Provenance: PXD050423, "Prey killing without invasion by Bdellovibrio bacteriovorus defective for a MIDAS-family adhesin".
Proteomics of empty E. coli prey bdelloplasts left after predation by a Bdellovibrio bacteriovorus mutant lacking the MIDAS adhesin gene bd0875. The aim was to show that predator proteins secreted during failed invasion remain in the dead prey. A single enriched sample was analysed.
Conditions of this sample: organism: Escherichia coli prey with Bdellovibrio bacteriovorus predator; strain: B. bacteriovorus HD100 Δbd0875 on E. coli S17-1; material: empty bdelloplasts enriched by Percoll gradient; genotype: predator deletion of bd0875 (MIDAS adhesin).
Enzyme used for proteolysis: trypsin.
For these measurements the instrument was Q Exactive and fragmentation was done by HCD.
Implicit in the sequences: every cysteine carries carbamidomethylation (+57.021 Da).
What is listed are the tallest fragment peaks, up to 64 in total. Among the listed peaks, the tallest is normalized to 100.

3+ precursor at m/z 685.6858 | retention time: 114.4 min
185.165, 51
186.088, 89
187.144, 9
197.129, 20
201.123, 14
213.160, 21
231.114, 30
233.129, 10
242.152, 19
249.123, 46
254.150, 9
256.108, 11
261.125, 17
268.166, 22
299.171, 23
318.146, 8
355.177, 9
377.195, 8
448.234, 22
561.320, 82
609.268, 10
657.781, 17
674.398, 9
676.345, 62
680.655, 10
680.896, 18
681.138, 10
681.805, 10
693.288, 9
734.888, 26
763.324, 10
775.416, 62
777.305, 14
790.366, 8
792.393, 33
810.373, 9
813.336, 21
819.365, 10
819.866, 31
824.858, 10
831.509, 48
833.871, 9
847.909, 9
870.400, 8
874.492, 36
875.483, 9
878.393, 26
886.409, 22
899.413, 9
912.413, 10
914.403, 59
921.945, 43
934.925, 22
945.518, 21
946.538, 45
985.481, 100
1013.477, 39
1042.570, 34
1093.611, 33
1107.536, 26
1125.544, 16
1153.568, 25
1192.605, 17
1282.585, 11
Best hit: VLMQDFTGVPAVVDLAAMR with a sodium ion in place of a proton (+21.982 Da) (unlocalised), 90%
Explained peaks:
  185.165 a2
  213.160 b2
  254.150 internal GVP
  268.166 internal VPA
  377.195 y3
  448.234 y4
  561.320 y5
  609.268 b5
  676.345 y6
  775.416 y7
  792.393 y15++
  847.909 y16-NH3++
  874.492 y8
  886.409 a8
  914.403 b8
  921.945 y17++
  945.518 y9
  985.481 a9
  1013.477 b9
  1042.570 y10